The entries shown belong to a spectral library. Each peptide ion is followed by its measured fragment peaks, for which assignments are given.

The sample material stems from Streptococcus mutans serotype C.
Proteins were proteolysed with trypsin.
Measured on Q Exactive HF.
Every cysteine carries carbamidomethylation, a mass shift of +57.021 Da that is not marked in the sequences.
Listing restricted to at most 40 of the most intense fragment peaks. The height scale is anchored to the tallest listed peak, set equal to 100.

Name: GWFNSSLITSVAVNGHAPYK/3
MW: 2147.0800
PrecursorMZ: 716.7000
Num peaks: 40
175.119 20
185.128 25
187.086 60
202.082 10 int NS
215.138 26 int IT
216.113 83 a2
243.134 22
244.108 100 b2
270.146 11
283.104 25
301.115 23
304.161 12
314.169 55
384.185 23
407.227 47 y3
478.264 12 y4
522.289 10
550.268 20
579.325 12
633.317 21
663.353 23
732.425 23
764.353 29
786.387 33 y7
792.395 20
837.432 20
863.422 21
885.446 25 y8
893.442 81
906.472 49
956.491 61 y9
1006.537 39
1019.552 24
1026.484 26
1055.555 22 y10
1119.610 10
1142.594 44 y11
1157.650 12
1243.639 74 y12
1356.706 24 y13
Conf.: confident

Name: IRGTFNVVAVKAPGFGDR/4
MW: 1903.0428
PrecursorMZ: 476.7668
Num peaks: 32
136.075 19
143.118 10 int VA-CO
147.112 7
155.117 7
171.114 15 int VA
173.129 6
175.119 25 y1
200.138 5 int KA
201.123 11
204.134 11
228.134 7
265.158 8
270.181 6 int VVA
274.169 9
303.205 6
303.672 53
347.167 7 y3
370.244 9 int AVKA
372.211 5
529.307 26 b10++
539.271 6
542.703 28
547.334 8 a5
551.256 7 y5
575.328 21 b5
578.239 7
648.311 100 y6
689.374 63 b6
719.346 49 y7
760.445 35 a7
788.441 11 b7
847.436 28 y8
Conf.: confident

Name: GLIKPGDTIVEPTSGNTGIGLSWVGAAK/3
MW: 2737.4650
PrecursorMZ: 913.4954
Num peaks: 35
199.109 10 int PT
218.150 17 y2
242.185 13 int IK
270.109 11 int PGD
284.197 13 b3
303.639 21
346.209 66 y4
445.278 39 y5
466.235 11
484.242 18 int PGDTI
583.307 13 int PGDTIV
594.325 14
612.336 37
631.359 20 y6
681.389 11 b7
711.405 12
712.347 22
718.389 74 y7
782.440 51 b8
808.423 16 y17++
831.469 13 y8
840.446 15
841.431 30
888.492 100 y9
895.520 52 b9
994.604 26 b10
1058.606 72 y11
1059.595 49
1123.628 59 b11
1159.641 21 y12
1330.719 16 y14
1331.714 17 y14 isotope
1418.731 14
1615.824 16 y17
1616.830 44
Conf.: confident